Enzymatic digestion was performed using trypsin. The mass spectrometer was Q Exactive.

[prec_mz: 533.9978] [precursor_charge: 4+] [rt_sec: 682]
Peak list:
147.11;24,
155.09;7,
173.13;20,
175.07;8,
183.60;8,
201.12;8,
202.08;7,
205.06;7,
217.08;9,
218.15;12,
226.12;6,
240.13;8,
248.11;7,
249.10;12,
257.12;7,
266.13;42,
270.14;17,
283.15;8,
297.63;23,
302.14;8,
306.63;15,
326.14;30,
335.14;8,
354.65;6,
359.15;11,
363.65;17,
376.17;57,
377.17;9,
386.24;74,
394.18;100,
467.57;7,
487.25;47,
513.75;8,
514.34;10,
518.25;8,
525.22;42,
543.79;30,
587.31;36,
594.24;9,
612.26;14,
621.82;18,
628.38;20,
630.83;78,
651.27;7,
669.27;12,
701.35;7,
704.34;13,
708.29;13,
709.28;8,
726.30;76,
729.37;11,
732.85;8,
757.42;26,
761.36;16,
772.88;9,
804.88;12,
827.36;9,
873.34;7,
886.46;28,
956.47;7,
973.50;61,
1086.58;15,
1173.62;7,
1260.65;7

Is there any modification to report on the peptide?
Yes, as follows: oxidation on M8.

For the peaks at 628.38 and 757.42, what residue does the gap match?
Delta = 129.04; match: glutamate (E) (residue mass 129.04).

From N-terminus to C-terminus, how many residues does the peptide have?
Peptide length = 20 residues.

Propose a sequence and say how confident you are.
HQQMSGGM[Oxidation]SSLSEENKPAAK (confidence 0.99)

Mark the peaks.
y1 at 147.11 | internal SS at 175.07 | y2-NH3 at 201.12 | internal SGG at 202.08 | internal GM[Oxidation] at 205.06 | internal SE at 217.08 | y2 at 218.15 | internal PAA at 240.13 | b2-H2O at 248.11 | b2-NH3 at 249.10 | internal QQ at 257.12 | b2 at 266.13 | b5-H2O 2+ at 297.63 | b5 2+ at 306.63 | b6-H2O 2+ at 326.14 | b6 2+ at 335.14 | b7-H2O 2+ at 354.65 | b7 2+ at 363.65 | b3-H2O at 376.17 | b3-H2O isotope at 377.17 | y4 at 386.24 | b3 at 394.18 | y9 2+ at 487.25 | y5 at 514.34 | b4 at 525.22 | y10 2+ at 543.79 | y11 2+ at 587.31 | b5-H2O at 594.24 | b5 at 612.26 | y12-H2O 2+ at 621.82 | y6 at 628.38 | y12 2+ at 630.83 | b6-H2O at 651.27 | b6 at 669.27 | y13 2+ at 704.34 | b7-H2O at 708.29 | b7-NH3 at 709.28 | b7 at 726.30 | y15-CH4SO 2+ at 729.37 | y14 2+ at 732.85 | y7 at 757.42 | y15 2+ at 761.36 | y16-CH4SO 2+ at 772.88 | y16 2+ at 804.88 | b8 at 873.34 | y8 at 886.46 | y9-NH3 at 956.47 | y9 at 973.50 | y10 at 1086.58 | y11 at 1173.62 | y12 at 1260.65